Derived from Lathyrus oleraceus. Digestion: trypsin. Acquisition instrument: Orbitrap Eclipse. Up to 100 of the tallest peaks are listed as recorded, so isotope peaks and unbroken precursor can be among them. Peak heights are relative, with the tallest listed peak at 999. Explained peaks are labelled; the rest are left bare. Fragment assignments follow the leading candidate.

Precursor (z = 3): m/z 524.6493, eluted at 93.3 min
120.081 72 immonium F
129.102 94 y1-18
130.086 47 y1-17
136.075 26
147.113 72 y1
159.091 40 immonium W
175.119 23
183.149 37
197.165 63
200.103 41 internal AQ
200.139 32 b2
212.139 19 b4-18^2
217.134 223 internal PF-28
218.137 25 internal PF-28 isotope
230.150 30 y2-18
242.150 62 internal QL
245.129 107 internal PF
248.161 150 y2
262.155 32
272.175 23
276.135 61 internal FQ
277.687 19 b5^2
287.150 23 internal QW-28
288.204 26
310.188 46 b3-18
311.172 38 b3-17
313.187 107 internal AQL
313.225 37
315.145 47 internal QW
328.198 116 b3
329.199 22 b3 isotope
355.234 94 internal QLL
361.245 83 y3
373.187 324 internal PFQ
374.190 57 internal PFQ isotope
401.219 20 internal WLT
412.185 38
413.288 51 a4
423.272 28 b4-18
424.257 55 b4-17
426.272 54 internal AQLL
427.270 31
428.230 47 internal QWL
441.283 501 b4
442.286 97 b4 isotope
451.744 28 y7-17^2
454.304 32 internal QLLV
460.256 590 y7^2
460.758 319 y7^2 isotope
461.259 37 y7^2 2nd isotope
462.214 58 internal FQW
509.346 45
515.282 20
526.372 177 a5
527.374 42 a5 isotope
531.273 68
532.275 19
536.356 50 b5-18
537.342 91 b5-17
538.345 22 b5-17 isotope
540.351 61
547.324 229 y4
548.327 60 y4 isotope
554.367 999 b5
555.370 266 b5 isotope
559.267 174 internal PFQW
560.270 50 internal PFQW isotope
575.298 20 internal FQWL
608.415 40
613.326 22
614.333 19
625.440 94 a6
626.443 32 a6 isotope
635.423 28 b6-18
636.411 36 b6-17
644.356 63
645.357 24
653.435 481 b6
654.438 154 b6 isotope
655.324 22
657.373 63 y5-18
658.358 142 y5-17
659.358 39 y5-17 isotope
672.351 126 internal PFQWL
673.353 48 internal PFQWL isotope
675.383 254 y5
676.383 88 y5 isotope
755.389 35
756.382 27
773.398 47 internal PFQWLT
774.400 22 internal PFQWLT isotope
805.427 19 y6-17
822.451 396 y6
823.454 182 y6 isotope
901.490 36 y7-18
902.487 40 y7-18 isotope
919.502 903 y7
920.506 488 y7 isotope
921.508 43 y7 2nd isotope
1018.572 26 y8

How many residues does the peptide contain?
13 residues in total.

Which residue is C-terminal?
K = lysine.

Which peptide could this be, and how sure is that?
KAQLLVPFQWLTK
Conf.: high, 99%

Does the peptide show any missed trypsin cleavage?
1 missed, following K1.

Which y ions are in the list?
y1, y2, y3, y4, y5, y6, y7 and y8.